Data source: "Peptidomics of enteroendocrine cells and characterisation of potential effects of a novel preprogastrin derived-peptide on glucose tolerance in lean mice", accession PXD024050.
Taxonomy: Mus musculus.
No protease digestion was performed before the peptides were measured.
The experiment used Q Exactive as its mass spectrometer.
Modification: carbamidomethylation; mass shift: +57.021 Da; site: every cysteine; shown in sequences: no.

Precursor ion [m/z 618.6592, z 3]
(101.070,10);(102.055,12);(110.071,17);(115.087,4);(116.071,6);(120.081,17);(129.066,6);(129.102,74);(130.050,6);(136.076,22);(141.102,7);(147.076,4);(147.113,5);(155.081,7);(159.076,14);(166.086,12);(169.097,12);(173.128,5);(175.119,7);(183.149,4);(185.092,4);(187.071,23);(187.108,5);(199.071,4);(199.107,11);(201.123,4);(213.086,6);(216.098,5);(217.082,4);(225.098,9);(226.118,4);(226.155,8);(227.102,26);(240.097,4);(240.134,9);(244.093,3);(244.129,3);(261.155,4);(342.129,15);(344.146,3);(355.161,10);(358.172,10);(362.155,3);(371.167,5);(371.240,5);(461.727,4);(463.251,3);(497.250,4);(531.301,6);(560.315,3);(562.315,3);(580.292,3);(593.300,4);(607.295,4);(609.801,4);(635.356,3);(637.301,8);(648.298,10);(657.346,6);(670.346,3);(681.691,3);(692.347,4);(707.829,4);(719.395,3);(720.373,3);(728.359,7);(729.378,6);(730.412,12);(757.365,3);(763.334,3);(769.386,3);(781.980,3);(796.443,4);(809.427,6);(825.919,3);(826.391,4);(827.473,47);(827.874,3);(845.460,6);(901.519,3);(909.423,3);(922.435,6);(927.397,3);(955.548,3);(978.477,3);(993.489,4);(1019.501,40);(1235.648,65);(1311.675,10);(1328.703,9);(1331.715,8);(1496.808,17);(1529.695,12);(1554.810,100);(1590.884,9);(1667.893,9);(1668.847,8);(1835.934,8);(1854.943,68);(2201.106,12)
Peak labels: y1 +K (147.113); y4 +TNT (463.251); y5 +V (562.315); y7 +PA (730.412); y8 +P (827.473); y9 +K (955.548); y13 (1328.703); y14++ +E (729.378); y15 +P (1554.810); y16 +L (1667.893); b2 +DA (187.071); y1-H2O (129.102); y2-NH3++ (116.071); y13-NH3 (1311.675); y14-H2O++ (720.373); y15-NH3++ (769.386); a2 (159.076); int(PEQ) (355.161); immonium Q (101.070); immonium E (102.055)
Proposed sequence: DALPEQSSAKPPAVTNTK, probability 95%
Mods: none
Formula: C79H132N22O29
Precursor mass error: +1.5 ppm
Bond coverage: 10 of 17
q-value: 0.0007
Measured neutral mass: 1852.956 Da
Order taken from the database: D1-A2, Q6-A9, P12-A13, T15-T17